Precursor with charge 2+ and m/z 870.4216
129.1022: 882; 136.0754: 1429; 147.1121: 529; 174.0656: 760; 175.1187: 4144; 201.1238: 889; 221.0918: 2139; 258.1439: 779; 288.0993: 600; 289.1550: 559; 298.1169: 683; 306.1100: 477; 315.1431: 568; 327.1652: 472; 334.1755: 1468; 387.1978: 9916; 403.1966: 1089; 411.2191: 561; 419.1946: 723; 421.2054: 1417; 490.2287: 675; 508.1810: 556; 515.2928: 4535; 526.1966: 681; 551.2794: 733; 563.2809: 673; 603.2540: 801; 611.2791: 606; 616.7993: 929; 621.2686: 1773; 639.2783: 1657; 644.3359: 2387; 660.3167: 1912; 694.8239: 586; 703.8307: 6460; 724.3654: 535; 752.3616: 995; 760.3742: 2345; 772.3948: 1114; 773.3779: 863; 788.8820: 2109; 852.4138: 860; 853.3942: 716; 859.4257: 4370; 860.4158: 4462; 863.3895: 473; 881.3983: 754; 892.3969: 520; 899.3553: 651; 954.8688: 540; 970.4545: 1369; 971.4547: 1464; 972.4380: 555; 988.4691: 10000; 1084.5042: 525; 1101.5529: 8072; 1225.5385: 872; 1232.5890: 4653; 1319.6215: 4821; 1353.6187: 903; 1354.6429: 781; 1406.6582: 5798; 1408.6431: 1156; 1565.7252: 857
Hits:
1) YGISSMIQ[+0.9840]SQEKPDR (prob. 0.60)
2) YGISSMIQSQ[+0.9840]EKPDR (prob. 0.40)
The site of the modification is ambiguous.
Source protein: Aspartate--tRNA ligase, cytoplasmic (DARS1, P14868)
Organism: Homo sapiens
Identified fragments (top candidate): y8+ (988.4691) | y3+ (387.1978) | y9+ (1101.5529) | y12++ (703.8307) | y12+ (1406.6582) | y11+ (1319.6215) | y10+ (1232.5890) | y4+ (515.2928) | y7+ (859.4257) | y1+ (175.1187) | y5+ (644.3359) | y13++ (760.3742) | b2+ (221.0918) | y14++ (788.8820) | y11++ (660.3167) | b6-H2O+ (621.2686) | b6+ (639.2783) | b3+ (334.1755) | y8-H2O+ isotope (971.4547) | imm Y (136.0754) | b4+ (421.2054) | y8-H2O+ (970.4545) | y6+ (772.3948) | b4-H2O+ (403.1966) | b7+ (752.3616) | y10++ (616.7993) | int IS (201.1238) | b11+ (1225.5385) | b14+ (1565.7252) | int EK (258.1439) | b8+ (881.3983) | y9++ (551.2794) | int ISSM (419.1946) | b5-H2O+ (490.2287) | int SSM-H2O (288.0993) | y12-H2O++ (694.8239) | a7+ (724.3654) | int SSM (306.1100) | b8-H2O+ (863.3895)

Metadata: Organism of origin: Homo sapiens. The proteins underwent trypsin digestion. The fragments were produced by HCD.